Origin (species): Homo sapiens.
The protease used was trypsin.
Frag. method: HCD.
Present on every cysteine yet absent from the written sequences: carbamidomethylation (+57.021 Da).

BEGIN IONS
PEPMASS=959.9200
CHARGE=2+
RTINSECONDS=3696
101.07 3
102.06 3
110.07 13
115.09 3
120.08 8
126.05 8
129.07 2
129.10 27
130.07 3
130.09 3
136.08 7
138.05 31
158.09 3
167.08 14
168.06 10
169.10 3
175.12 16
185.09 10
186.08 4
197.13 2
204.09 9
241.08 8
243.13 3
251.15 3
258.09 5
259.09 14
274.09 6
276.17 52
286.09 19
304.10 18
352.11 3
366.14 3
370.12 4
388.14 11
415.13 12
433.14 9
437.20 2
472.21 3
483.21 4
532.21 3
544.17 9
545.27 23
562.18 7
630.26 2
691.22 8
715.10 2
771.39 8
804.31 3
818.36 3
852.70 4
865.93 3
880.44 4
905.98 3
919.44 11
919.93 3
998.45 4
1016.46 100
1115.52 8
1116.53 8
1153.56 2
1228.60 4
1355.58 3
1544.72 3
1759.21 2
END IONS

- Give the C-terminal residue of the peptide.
  The residue is arginine (R).

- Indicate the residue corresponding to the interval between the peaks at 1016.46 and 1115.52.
  The gap equals 99.06 and corresponds to valine (V), which has a residue mass of 99.07.

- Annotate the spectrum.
  1016.46 -> y(10); 276.17 -> y(2); 545.27 -> y(5); 286.09 -> b(2)-H2O; 304.10 -> b(2); 175.12 -> y(1); 259.09 -> int EE; 415.13 -> b(3)-H2O; 388.14 -> int EEE; 433.14 -> b(3); 544.17 -> b(4)-H2O; 691.22 -> b(5); 1116.53 -> y(11) 13C; 1115.52 -> y(11); 241.08 -> int EE-H2O; 562.18 -> b(4); 998.45 -> y(10)-H2O; 370.12 -> int EEE-H2O; 102.06 -> imm(E); 243.13 -> int EL; 818.36 -> y(8); 472.21 -> int PTGSE; 158.09 -> y(1)-NH3; 804.31 -> b(6); 197.13 -> int VP

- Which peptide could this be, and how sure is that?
  [Carbamyl]-EMEEELVPTGSEPGDTR [very strong]

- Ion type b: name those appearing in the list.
  b2, b3, b4, b5 and b6.

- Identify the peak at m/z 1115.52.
  It is y(11) at m/z 1115.52: the last 11 residues (VPTGSEPGDTR), charge 1+.

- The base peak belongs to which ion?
  mz=1016.46; ion=y(10); description=the last 10 residues (PTGSEPGDTR), charge 1+

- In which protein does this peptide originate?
  182 kDa tankyrase-1-binding protein (TNKS1BP1, Q9C0C2), residues 19 to 35.